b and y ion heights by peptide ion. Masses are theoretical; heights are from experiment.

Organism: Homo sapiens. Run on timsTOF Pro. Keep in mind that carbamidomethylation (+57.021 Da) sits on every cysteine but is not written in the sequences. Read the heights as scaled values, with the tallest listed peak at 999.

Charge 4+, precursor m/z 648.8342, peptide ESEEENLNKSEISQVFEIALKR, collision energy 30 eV
productMz:303.2139, abundance:464, label:y2
productMz:416.2980, abundance:574, label:y3
productMz:438.7687, abundance:527, label:y7++
productMz:487.3351, abundance:488, label:y4
productMz:488.3029, abundance:692, label:y8++
productMz:552.3322, abundance:677, label:y9++
productMz:595.8482, abundance:614, label:y10++
productMz:600.4191, abundance:999, label:y5
productMz:652.3903, abundance:503, label:y11++
productMz:716.9116, abundance:165, label:y12++
productMz:729.4617, abundance:559, label:y6
productMz:824.4750, abundance:700, label:y14++
productMz:858.8998, abundance:677, label:b15++
productMz:876.5302, abundance:700, label:y7
productMz:881.4965, abundance:708, label:y15++
productMz:938.0386, abundance:614, label:y16++
productMz:975.5986, abundance:818, label:y8
productMz:1160.5066, abundance:850, label:b10

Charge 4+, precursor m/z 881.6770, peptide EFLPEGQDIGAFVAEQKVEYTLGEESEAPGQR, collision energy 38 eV
productMz:277.1183, abundance:752, label:b2
productMz:457.2518, abundance:999, label:y4
productMz:657.3315, abundance:687, label:y6
productMz:744.3635, abundance:586, label:y7
productMz:873.4061, abundance:852, label:y8
productMz:916.4047, abundance:82, label:b8
productMz:1025.4899, abundance:312, label:y18++
productMz:1059.4701, abundance:394, label:y10
productMz:1086.5103, abundance:522, label:b10

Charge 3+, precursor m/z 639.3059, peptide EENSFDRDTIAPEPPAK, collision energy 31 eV
productMz:319.6790, abundance:999, label:y6++
productMz:355.1976, abundance:567, label:y7++
productMz:373.1354, abundance:491, label:b3
productMz:412.2554, abundance:905, label:y4
productMz:541.2980, abundance:719, label:y5
productMz:597.8275, abundance:421, label:y11++
productMz:638.3508, abundance:672, label:y6
productMz:655.3409, abundance:555, label:y12++
productMz:709.3879, abundance:637, label:y7
productMz:752.8312, abundance:479, label:b13++
productMz:772.3912, abundance:514, label:y14++
productMz:801.3575, abundance:654, label:b14++
productMz:822.4720, abundance:333, label:y8
productMz:829.4127, abundance:538, label:y15++